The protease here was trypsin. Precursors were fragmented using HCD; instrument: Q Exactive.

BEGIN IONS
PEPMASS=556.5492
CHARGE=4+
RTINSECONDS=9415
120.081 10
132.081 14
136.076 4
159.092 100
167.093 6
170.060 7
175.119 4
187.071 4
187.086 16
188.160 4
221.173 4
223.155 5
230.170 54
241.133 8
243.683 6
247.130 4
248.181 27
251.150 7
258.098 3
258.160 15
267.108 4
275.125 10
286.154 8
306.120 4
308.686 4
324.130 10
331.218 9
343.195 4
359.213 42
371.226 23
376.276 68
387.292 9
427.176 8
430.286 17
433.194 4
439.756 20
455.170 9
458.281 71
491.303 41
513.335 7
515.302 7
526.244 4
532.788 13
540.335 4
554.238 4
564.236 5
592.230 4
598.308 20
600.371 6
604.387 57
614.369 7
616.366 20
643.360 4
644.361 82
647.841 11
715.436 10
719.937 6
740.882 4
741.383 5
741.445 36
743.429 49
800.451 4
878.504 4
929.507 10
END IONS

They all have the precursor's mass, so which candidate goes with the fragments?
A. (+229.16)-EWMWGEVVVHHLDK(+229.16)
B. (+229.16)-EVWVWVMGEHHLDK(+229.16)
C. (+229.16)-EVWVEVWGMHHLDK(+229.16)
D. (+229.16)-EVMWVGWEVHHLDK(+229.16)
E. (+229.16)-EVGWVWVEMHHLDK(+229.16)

Chosen: B ((+229.16)-EVWVWVMGEHHLDK(+229.16)).

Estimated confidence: 0.99
Peak assignments:
159.09,Imm-W
644.36,b3+
458.28,b2+
376.28,y1+
604.39,y3+
230.17,whole tag
743.43,b4+
359.21,b1+
491.30,y2+
741.45,y4+
371.23,y4++
598.31,y8++
616.37,a3+
439.76,y5++
430.29,a2+
258.16,internal-VW-CO
532.79,y7++
647.84,y9++
324.13,internal-GEH
275.13,internal-HH
929.51,b5+
715.44,a4+
331.22,a1+
455.17,internal-MGEH
286.15,internal-VW
251.15,internal-HL
223.16,internal-HL-CO
741.38,y10++ 13C
306.12,internal-GEH-H2O
740.88,y10++
878.50,y5+
187.07,internal-GE
247.13,internal-HH-CO
267.11,internal-EH